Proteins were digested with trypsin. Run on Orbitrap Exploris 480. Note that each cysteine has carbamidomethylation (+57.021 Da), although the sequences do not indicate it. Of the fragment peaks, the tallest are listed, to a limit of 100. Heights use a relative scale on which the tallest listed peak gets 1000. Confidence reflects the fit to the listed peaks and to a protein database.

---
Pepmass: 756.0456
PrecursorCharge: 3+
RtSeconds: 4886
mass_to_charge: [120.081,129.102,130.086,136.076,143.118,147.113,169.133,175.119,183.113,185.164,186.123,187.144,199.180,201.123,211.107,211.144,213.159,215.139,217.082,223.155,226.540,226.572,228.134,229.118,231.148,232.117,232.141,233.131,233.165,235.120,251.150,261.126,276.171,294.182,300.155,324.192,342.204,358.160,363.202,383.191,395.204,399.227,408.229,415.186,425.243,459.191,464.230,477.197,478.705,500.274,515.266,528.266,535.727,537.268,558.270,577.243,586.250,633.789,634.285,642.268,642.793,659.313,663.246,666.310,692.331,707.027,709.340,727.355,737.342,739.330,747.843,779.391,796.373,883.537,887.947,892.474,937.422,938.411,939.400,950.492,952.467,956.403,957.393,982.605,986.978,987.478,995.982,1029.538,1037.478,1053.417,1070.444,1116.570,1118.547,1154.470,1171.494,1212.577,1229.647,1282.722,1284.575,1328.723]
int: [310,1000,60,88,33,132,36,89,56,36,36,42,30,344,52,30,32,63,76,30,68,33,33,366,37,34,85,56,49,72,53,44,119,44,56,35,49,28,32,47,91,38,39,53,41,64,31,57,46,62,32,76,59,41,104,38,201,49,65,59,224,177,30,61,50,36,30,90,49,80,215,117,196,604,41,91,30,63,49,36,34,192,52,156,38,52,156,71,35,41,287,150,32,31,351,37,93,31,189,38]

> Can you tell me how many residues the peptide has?
Number of residues: 19.

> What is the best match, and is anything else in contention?
FKSETDTEVISHLIEENFK, 99%

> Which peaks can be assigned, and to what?
129.102 [y_1-H2O+]; 120.081 [imm(F)]; 995.982 [y_17++]; 1116.570 [y_9+]; 147.113 [y_1+]; 276.171 [b_2+]; 779.391 [y_6+]; 1229.647 [y_10+]; 892.474 [y_7+]; 1029.538 [y_8+]; 938.411 [b_8+]; 666.310 [y_5+]; 130.086 [y_1-NH3+]; 987.478 [y_17-NH3++]; 294.182 [y_2+]; 887.947 [y_15++]; 537.268 [y_4+]; 408.229 [y_3+]; 986.978 [b_17++]; 1328.723 [y_11+]; 707.027 [y_18+++]; 1037.478 [b_9+]; 952.467 [y_16++]; 363.202 [b_3+]